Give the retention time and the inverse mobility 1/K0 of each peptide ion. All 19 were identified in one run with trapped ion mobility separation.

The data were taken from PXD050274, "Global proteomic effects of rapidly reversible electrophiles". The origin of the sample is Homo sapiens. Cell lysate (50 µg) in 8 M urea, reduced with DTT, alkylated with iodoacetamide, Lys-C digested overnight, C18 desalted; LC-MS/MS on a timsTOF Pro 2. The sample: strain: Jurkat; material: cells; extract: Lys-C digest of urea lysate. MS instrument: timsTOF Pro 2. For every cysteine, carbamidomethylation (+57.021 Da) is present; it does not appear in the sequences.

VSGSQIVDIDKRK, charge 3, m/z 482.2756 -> 1/K0 0.748, RT 21.0 min
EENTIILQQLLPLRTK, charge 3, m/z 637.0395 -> 1/K0 0.865, RT 42.6 min
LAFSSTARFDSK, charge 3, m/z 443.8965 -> 1/K0 0.762, RT 26.5 min
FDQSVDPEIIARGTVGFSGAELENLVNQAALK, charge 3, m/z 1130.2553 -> 1/K0 1.075, RT 50.2 min
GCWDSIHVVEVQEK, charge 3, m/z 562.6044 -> 1/K0 0.861, RT 31.2 min
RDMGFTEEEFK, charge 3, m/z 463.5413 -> 1/K0 0.737, RT 27.4 min
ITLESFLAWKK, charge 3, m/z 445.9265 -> 1/K0 0.733, RT 41.4 min
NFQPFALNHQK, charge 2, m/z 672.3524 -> 1/K0 0.969, RT 28.6 min
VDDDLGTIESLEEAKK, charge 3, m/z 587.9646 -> 1/K0 0.875, RT 32.5 min
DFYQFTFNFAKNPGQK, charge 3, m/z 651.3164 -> 1/K0 0.858, RT 40.7 min
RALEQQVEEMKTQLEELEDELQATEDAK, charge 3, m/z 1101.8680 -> 1/K0 1.050, RT 47.8 min
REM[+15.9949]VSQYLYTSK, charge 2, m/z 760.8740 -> 1/K0 0.982, RT 24.3 min
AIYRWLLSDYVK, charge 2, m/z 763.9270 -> 1/K0 1.017, RT 39.7 min
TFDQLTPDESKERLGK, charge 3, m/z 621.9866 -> 1/K0 0.840, RT 24.8 min
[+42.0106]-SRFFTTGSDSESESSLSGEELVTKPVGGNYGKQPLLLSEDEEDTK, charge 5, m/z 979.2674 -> 1/K0 1.124, RT 38.8 min
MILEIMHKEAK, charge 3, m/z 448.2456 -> 1/K0 0.726, RT 27.1 min
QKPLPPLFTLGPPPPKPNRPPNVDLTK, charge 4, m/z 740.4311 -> 1/K0 0.956, RT 34.7 min
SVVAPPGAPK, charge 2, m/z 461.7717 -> 1/K0 0.743, RT 21.5 min
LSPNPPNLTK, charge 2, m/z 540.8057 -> 1/K0 0.818, RT 24.4 min